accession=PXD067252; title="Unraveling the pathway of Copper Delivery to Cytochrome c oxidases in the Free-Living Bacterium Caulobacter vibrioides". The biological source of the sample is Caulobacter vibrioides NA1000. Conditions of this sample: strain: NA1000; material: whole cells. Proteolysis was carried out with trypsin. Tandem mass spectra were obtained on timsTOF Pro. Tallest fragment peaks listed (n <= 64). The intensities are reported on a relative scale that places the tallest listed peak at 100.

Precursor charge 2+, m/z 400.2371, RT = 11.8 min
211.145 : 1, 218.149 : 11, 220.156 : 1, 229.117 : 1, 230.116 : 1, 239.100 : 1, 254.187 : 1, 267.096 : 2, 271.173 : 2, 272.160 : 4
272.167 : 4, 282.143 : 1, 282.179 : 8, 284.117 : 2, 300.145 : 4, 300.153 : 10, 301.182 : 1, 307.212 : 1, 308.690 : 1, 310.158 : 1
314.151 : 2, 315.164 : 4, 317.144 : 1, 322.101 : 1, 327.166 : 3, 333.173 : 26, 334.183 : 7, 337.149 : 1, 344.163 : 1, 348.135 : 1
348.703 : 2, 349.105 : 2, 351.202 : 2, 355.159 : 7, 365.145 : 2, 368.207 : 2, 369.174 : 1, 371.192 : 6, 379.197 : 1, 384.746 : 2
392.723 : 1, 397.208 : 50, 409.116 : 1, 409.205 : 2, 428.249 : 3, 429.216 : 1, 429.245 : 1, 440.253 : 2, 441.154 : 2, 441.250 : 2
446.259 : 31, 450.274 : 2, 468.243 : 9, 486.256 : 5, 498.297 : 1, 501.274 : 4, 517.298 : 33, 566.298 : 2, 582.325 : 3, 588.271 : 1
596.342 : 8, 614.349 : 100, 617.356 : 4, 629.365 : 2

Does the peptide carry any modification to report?
None.

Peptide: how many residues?
Number of residues: 8.

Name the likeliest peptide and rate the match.
GKPAIDAK
Assignment confidence: 99%

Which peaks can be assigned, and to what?
y2 at 218.149, internal-ID at 229.117, internal-PAI at 282.179, internal-AID at 300.153, y3-H2O at 315.164, y3 at 333.173, internal-AIDA at 371.192, internal-PAID at 397.208, y4-H2O at 428.249, y4 at 446.259, b5-NH3 at 450.274, internal-PAIDA at 468.243, y5 at 517.298, b6 at 582.325, y6-H2O at 596.342, y6 at 614.349

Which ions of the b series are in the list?
b6.

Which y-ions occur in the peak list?
y2, y3, y4, y5 and y6.